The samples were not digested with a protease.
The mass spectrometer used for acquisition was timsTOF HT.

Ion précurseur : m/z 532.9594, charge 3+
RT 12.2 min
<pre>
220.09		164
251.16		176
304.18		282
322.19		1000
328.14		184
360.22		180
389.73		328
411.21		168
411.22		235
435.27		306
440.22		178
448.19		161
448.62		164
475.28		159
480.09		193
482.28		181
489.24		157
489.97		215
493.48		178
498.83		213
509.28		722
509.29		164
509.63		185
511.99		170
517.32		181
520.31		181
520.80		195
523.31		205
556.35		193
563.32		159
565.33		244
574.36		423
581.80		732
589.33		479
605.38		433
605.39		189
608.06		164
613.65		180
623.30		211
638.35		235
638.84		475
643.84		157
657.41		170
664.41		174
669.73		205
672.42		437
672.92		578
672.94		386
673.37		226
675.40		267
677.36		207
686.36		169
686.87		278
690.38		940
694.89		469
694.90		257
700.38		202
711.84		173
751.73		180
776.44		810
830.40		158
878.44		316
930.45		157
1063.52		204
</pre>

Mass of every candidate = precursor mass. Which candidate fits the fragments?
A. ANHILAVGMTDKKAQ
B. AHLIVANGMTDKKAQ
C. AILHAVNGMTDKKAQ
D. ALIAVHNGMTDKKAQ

Answer B: AHLIVANGMTDKKAQ. The matched b and y ions number 6 for A, 13 for B, 9 for C and 7 for D.

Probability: 99%
Marked peaks:
304.18 → b3-H2O
322.19 → b3
360.22 → b7(2+)
411.21 → y7(2+)
435.27 → b4
509.28 → y14(3+)
581.80 → y11(2+)
589.33 → y5
605.38 → b6
638.35 → y12(2+)
690.38 → y6
694.89 → y13(2+)
776.44 → b8
878.44 → y8
1063.52 → y10